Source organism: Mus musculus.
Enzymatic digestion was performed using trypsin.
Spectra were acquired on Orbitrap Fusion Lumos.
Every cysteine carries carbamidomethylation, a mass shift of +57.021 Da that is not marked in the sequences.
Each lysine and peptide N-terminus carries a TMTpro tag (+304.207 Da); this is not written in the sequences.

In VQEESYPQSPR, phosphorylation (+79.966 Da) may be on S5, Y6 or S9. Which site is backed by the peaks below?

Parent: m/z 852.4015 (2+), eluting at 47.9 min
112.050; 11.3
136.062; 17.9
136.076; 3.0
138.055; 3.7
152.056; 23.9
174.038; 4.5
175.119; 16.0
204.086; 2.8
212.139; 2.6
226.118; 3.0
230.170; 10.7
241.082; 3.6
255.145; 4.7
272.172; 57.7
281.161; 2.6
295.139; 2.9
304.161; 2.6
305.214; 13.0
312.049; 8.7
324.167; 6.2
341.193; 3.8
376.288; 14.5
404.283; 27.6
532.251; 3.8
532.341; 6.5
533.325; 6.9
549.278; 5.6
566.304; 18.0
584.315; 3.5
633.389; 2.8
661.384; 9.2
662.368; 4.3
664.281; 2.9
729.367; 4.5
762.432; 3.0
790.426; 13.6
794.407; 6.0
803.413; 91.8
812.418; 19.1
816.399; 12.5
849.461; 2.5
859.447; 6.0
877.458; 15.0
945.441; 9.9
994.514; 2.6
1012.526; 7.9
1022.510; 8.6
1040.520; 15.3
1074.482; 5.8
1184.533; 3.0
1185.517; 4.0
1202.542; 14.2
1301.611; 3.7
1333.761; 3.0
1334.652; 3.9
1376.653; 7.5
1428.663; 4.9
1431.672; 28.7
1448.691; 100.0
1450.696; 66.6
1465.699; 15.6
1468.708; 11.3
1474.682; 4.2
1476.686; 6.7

VQEESYPQS[Phospho]PR, with S9 as the site. Placement on S9 fits y5 at 664.281 and b6 at 1040.520; placement on Y6 does not. The evidence from y5 at 664.281, b5 at 877.458 and b6 at 1040.520 fits S9 and not S5.

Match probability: 99%
Identified fragments: y1 at 175.12, y2 at 272.17, y5 at 664.28, b1 at 404.28, b2 at 532.34, b3 at 661.38, b4 at 790.43, b5 at 877.46, b6 at 1040.52, y2-NH3 at 255.15, y3-H3PO4 at 341.19, y5-H3PO4 at 566.30, y6-H3PO4 at 729.37, y7-H3PO4 at 816.40, y8-H3PO4 at 945.44, y9-H3PO4 at 1074.48, y10-H3PO4 at 1202.54, b5-H2O at 859.45, b6-H2O at 1022.51, b9-H3PO4 at 1334.65, a1 at 376.29, a3 at 633.39, a4 at 762.43, a5 at 849.46, a6 at 1012.53, p-H3PO4(2+) at 803.41, PQ internal at 226.12, immonium Y at 136.08, intact tag at 305.21